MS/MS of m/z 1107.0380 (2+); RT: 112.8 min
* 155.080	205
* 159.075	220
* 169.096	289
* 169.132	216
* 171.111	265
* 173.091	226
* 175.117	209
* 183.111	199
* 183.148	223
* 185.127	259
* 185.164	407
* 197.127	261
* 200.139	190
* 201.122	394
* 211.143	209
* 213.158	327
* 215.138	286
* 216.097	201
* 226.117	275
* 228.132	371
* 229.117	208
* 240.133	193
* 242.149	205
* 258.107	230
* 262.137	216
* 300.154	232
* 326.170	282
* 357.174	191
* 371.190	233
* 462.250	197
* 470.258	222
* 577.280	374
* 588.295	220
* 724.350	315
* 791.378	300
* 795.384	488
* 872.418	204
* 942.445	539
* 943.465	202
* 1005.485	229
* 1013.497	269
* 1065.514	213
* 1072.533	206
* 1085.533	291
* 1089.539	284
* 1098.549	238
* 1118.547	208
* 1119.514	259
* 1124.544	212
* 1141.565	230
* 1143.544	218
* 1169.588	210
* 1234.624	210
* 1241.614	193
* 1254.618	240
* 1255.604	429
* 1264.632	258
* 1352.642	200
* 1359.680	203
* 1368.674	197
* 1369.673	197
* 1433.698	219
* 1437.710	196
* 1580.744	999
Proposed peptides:
1) VLADAYPDLNQAFAFDSIDK (confidence 0.99)
PTMs: none | Molecular formula: C101H149N23O33 | Theoretical neutral mass: 2212.0688 Da | Error: -3.3 ppm | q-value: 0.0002 | Observed mass: 2212.061 Da
Peak identities:
a2 185.164
b2 213.158
internal-ADA 258.107
y2 262.137
internal-LAD 300.154
internal-PDL 326.170
internal-LADA 371.190
y4 462.250
b5 470.258
y5 577.280
y6 724.350
y7 795.384
y15^2 872.418
y8 942.445
y9 1013.497
b10 1072.533
precursor-NH3^2 1098.549
y10-NH3 1124.544
y10 1141.565
b12-NH3 1254.618
y11 1255.604
y12 1368.674
y12 iso1 1369.673
y14 1580.744

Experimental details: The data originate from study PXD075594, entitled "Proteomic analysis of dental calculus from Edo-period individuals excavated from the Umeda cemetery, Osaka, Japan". Palaeoproteomic analysis of dental calculus from premodern commoners buried in an urban cemetery, used to identify dietary proteins and assess the accessibility of food items. Calculus from each individual was extracted separately, and EDTA and pellet fractions were analysed by LC-MS/MS alongside bone collagen stable isotope analysis. The sample: organism: Homo sapiens; material: dental calculus (archaeological). The protease here was trypsin. Fragment spectra were generated by HCD and measured on Q Exactive Plus.